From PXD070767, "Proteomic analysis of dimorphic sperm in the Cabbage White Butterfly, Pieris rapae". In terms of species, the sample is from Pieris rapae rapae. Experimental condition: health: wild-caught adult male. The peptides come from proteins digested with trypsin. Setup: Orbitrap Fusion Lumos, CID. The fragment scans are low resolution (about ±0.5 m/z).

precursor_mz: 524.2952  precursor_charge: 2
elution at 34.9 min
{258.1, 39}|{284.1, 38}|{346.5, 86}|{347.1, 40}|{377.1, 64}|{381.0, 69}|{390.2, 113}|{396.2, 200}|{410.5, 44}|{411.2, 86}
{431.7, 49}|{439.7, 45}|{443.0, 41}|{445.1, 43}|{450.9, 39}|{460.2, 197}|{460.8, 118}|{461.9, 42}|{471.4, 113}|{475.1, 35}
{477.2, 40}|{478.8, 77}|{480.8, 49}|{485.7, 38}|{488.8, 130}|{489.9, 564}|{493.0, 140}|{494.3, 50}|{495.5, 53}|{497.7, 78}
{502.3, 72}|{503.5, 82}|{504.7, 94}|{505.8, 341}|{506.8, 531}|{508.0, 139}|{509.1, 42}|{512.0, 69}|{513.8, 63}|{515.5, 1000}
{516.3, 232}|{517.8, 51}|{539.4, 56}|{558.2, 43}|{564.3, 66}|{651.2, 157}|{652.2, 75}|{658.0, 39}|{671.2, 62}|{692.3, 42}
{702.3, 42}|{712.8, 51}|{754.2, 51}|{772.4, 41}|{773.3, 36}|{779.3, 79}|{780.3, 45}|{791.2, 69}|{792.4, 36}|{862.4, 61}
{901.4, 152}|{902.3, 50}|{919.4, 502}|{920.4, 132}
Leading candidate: KGC[Carbamidomethyl]VILTEK - very high
PTMs: carbamidomethylation on C3; Molecular formula: C45H82N12O14S; Theoretical neutral mass: 1046.5794 Da; Cleavages seen: 8 of 8
Assignments:
- 515.5: precursor-H2O++
- 489.9: y4
- 919.4: y8
- 460.2: y8++
- 901.4: b8
- 920.4: y8 M+1
- 377.1: y3
- 671.2: b6
- 862.4: y7
- 754.2: b7-H2O
- 558.2: b5
- 445.1: b4
- 702.3: y6
- 772.4: b7
- 258.1: y2-H2O